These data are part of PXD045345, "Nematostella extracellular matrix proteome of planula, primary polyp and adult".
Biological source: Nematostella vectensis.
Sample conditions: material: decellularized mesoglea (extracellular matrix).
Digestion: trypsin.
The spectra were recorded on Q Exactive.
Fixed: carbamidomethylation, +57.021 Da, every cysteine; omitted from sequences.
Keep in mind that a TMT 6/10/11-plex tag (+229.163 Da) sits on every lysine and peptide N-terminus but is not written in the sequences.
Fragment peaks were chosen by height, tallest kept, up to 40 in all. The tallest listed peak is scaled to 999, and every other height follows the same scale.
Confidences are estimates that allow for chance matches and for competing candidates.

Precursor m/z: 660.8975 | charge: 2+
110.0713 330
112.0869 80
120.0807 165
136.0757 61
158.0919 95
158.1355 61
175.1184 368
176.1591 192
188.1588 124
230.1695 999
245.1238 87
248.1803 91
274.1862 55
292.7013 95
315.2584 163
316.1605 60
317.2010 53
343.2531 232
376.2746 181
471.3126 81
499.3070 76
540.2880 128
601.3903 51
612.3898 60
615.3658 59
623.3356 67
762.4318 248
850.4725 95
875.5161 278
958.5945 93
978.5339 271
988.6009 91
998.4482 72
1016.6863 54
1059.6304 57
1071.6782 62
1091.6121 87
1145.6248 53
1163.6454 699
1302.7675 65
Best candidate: IQGSFLLASR 99%
Formula: C57[13C]4H102N15[15N]O16
Calculated monoisotopic mass: 1319.7764 Da
Mass error: +3.0 ppm
Explained intensity: 55%
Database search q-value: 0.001
Observed mass: 1319.780 Da
Order not fixed by the main ion series: G3-S4
Fragment matches: 230.1695 is whole tag, 175.1184 is y1+, 875.5161 is b6+, 978.5339 is y9+, 762.4318 is b5+, 343.2531 is b1+, 120.0807 is Imm-F, 315.2584 is a1+, 850.4725 is y8+, 158.0919 is y1-NH3+, 988.6009 is b7+, 245.1238 is y2-NH3+, 471.3126 is b2+, 112.0869 is Imm-R-NH3, 316.1605 is y3-NH3+, 615.3658 is b4+, 1059.6304 is b8+